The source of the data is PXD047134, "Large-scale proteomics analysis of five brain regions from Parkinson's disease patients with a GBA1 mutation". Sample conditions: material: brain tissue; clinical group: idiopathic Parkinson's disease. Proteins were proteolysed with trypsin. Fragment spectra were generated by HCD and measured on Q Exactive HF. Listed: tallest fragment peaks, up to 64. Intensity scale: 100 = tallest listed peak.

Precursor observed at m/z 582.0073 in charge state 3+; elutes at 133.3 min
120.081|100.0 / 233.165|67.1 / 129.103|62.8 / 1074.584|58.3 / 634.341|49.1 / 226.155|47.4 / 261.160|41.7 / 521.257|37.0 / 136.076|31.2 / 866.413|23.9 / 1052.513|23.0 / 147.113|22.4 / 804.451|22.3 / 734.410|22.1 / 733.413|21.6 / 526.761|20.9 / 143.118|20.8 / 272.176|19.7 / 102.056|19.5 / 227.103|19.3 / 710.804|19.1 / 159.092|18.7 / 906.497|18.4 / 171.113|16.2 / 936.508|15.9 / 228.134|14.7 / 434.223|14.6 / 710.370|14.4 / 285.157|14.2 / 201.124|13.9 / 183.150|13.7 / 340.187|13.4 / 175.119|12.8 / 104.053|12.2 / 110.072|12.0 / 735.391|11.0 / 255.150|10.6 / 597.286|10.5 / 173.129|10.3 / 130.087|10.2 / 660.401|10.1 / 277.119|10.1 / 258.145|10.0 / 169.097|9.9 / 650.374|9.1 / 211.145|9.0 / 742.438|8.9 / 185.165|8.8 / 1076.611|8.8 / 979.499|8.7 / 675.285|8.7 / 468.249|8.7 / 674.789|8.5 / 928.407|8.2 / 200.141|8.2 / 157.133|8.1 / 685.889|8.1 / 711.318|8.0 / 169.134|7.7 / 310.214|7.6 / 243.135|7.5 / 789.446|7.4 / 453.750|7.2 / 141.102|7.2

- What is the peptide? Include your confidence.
  LFLAPKPAPVLESSFK
Est. probability: 99%

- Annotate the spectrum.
  102.06 = imm E, 120.08 = imm F, 129.10 = y1-H2O, 130.09 = y1-NH3, 147.11 = y1, 233.17 = a2, 261.16 = b2, 310.21 = int. PVL, 453.75 = y8²⁺, 468.25 = y4, 597.29 = y5, 650.37 = y12²⁺, 685.89 = y13²⁺, 710.37 = y6, 742.44 = y14²⁺, 906.50 = y8, 1074.58 = y10
Probably mixed in: HKEEC(cam)LMFESGAVAVLSSAEK [z=4] - 434.22 = y4, 521.26 = y5, 634.34 = y6, 733.41 = y7, 804.45 = y8, 928.41 = b7